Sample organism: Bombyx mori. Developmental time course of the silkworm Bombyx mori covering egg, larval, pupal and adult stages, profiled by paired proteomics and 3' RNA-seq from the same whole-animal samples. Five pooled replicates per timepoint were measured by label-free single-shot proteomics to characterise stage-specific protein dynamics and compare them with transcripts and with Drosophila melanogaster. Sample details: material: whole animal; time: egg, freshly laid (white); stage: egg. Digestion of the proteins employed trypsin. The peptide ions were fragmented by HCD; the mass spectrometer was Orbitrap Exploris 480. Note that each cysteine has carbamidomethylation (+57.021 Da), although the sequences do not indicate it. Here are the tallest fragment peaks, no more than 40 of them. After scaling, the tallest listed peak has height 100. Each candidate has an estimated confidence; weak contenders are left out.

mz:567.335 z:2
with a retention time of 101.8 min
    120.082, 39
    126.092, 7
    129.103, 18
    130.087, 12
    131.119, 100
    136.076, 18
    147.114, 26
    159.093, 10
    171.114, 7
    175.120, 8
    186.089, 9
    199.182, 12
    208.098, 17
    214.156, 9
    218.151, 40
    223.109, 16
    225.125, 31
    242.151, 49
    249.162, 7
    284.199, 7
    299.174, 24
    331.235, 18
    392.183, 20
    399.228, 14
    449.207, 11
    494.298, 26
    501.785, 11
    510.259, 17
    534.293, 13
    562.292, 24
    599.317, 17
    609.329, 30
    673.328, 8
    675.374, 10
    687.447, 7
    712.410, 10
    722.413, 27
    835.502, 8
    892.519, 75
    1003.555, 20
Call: LQGLLDYIAK
Certainty: 0.99
Modified residues: none
Chemical formula: C53H88N12O15
Monoisotopic mass: 1132.6492 Da
Precursor neutral mass: 1132.655 Da
Order not fixed by the main ion series: L1-Q2
Interpreted peaks:
    120.082, 39 = none
    126.092, 7 = none
    129.103, 18 = y1-H2O
    130.087, 12 = y1-NH3
    131.119, 100 = none
    136.076, 18 = Y immonium
    147.114, 26 = y1
    159.093, 10 = none
    171.114, 7 = internal-GL
    175.120, 8 = none
    186.089, 9 = internal-QG
    199.182, 12 = none
    208.098, 17 = none
    214.156, 9 = a2
    218.151, 40 = y2
    223.109, 16 = none
    225.125, 31 = b2-NH3
    242.151, 49 = b2
    249.162, 7 = none
    284.199, 7 = internal-GLL
    299.174, 24 = b3
    331.235, 18 = y3
    392.183, 20 = internal-LDY
    399.228, 14 = internal-GLLD
    449.207, 11 = none
    494.298, 26 = y4
    501.785, 11 = y9-H2O++
    510.259, 17 = none
    534.293, 13 = none
    562.292, 24 = none
    599.317, 17 = none
    609.329, 30 = y5
    673.328, 8 = none
    675.374, 10 = none
    687.447, 7 = none
    712.410, 10 = none
    722.413, 27 = y6
    835.502, 8 = y7
    892.519, 75 = y8
    1003.555, 20 = y9-NH3